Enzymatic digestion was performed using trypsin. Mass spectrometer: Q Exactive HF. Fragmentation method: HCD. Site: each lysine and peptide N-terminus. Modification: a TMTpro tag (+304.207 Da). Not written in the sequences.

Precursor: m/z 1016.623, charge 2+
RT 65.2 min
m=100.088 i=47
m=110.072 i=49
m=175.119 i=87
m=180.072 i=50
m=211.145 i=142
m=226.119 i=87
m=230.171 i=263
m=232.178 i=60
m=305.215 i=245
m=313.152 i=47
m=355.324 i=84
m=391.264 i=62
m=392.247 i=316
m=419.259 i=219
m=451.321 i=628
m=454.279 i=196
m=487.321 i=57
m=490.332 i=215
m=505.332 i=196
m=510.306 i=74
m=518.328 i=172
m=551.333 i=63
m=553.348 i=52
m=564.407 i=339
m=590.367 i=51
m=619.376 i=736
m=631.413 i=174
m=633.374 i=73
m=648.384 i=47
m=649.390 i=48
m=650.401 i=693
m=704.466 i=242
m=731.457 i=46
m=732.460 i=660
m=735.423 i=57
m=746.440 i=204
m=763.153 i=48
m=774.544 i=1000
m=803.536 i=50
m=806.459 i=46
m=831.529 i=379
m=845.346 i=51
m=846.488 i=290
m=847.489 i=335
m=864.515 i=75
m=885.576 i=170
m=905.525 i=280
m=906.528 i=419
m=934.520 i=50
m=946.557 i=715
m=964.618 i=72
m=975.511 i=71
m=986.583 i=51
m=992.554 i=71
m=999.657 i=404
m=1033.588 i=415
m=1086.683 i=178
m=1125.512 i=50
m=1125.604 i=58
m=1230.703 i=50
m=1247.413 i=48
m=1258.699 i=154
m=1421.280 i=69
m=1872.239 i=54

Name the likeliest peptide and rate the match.
SLNLVDSPQPLLK
Est. probability: 0.99

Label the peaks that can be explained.
y1: 451.321
y2: 564.407
y4: 774.544
y6: 999.657
y7: 1086.683
b1: 392.247
b2: 505.332
b3: 619.376
b4: 732.460
b5: 831.529
b6: 946.557
b7: 1033.588
b9: 1258.699
y5-NH3: 885.576
b2-H2O: 487.321
a4: 704.466
a5: 803.536
a9: 1230.703
int PL: 211.145
int PQ: 226.119
int SPQ: 313.152
tag ion: 305.215

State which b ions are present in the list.
b1, b2, b3, b4, b5, b6, b7 and b9.

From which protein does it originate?
Phosphorylase b kinase regulatory subunit alpha, liver isoform (Phka2, Q8BWJ3), residues 729 to 741.

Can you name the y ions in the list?
y1, y2, y4, y6 and y7.